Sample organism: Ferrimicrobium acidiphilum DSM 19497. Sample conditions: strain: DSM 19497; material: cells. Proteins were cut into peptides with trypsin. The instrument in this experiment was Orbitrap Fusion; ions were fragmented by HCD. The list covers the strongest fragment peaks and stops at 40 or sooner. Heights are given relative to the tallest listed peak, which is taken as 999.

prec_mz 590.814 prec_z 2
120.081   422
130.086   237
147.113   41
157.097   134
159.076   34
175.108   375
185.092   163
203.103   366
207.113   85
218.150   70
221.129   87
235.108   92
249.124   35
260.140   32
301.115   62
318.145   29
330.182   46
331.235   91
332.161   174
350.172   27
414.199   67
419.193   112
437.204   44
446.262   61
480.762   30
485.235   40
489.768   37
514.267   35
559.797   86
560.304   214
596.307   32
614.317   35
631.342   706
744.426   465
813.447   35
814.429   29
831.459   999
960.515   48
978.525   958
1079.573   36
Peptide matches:
1) TTFSIANDLAK, probability 99%
Theoretical neutral mass: 1179.6136 Da
Explained intensity: 93%
From protein: Potassium-transporting ATPase ATP-binding subunit (kdpB2, A0A0D8FT20)
Residues: 573-583
Taxon: Ferrimicrobium acidiphilum
Peptide ends: one end was not made by the enzyme
Residues whose order the peaks leave open: none
Identified fragments:
120.08	imm F
130.09	y1-NH3
147.11	y1
175.11	a2
185.09	b2-H2O
203.10	b2
207.11	internal FS-CO
218.15	y2
221.13	internal TF-CO
235.11	internal FS
249.12	internal TF
301.12	internal AND
331.24	y3
332.16	b3-H2O
350.17	b3
414.20	internal IAND
419.19	b4-H2O
437.20	b4
446.26	y4
480.76	y9-H2O²⁺
489.77	y9²⁺
560.30	y5
614.32	y6-NH3
631.34	y6
744.43	y7
813.45	y8-H2O
814.43	y8-NH3
831.46	y8
960.52	y9-H2O
978.53	y9
1079.57	y10